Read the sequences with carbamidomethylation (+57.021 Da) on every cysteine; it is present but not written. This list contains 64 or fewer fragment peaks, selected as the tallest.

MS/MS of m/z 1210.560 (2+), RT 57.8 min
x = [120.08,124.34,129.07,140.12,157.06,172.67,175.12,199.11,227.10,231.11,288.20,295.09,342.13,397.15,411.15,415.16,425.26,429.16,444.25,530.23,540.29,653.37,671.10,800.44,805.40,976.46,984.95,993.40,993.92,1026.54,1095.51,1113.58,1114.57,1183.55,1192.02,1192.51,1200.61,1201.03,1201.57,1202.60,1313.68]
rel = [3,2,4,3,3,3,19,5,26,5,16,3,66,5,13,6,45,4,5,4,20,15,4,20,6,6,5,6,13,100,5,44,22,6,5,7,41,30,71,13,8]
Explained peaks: [(175.12, "y1 +R"), (288.20, "y2 +I"), (425.26, "y3 +H"), (540.29, "y4 +D"), (653.37, "y5 +L"), (800.44, "y6 +F"), (1026.54, "y8 +PE"), (1113.58, "y9 +S"), (1313.68, "y11 +LS"), (1201.57, "p-H2O++"), (199.11, "int PE-CO"), (227.10, "int PE"), (342.13, "int PED"), (429.16, "int SPED"), (120.08, "immonium F")]
Potential peptides:
#1 RQFSSPEDCLSSPEFLDHIR: 85%
#2 other: 15%
Elemental formula: C104H158N30O35S
Calculated mass: 2419.1227 Da
Share of listed intensity explained: 67%
Backbone bonds with an ion: 9 of 19
Protein: Neuroglobin (NGB, Q9NPG2)
Location: 47-66
Protein's organism: Homo sapiens
Neutral mass: 2419.105 Da
Stretches of unproven order: R1-C9, L10-S11, P13-E14

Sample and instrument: The sample was sourced from Homo sapiens. Fragmentation method: HCD.